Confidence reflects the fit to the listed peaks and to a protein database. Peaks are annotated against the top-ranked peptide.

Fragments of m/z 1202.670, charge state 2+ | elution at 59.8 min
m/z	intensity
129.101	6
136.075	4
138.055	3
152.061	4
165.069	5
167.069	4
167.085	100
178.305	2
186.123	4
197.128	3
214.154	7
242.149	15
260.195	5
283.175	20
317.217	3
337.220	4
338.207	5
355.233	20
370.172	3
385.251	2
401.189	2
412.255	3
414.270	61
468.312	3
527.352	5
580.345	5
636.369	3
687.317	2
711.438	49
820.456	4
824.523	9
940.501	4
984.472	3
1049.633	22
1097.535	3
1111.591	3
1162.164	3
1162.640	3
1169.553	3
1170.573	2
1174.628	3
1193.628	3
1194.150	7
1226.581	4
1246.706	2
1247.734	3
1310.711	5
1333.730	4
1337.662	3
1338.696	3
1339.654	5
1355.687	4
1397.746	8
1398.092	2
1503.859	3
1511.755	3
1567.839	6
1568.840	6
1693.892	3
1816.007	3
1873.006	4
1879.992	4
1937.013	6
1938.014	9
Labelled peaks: 260.195 (y2 +KI) | 317.217 (y3 +G) | 414.270 (y4 +P) | 527.352 (y5 +L) | 711.438 (y7 +PS) | 824.523 (y8 +L) | 1049.633 (y11 +PGA) | 1310.711 (y14 +GGM(+15.99)) | 1397.746 (y15 +S) | 1567.839 (y17 +GL) | 1879.992 (y20 +PNT) | 940.501 (y20(2+)) | 1937.013 (y21 +G) | 242.149 (b2 +QI) | 355.233 (b3 +L) | 468.312 (b4 +L) | 1355.687 (b14) | 1693.892 (b18) | 1246.706 (y14-CH4SO) | 1503.859 (y17-CH4SO) | 1873.006 (y21-CH4SO) | 337.220 (b3-H2O) | 338.207 (b3-NH3) | 820.456 (b8-NH3) | 214.154 (a2) | 1194.150 (p-NH3(2+)) | 186.123 (internal GK) | 283.175 (internal PGK) | 370.172 (internal GPNT) | 580.345 (internal PSLPGK) | 1568.840 (y17 13C) | 1938.014 (y21 13C)
Peptide: QILLGPNTGLSGGM(+15.99)PGALPSLPGKI (very strong, 99%)
Formula: C107H182N28O32S | Monoisotopic mass: 2403.3196 Da | Matched intensity: 61% | Bonds covered: 14 of 24 | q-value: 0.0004

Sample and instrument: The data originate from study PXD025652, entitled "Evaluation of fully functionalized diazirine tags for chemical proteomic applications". Sample species: Homo sapiens. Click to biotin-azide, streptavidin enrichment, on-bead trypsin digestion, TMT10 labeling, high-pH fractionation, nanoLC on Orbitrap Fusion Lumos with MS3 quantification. Protein digestion was performed with trypsin. Spectra were recorded on Orbitrap Fusion Lumos using HCD fragmentation.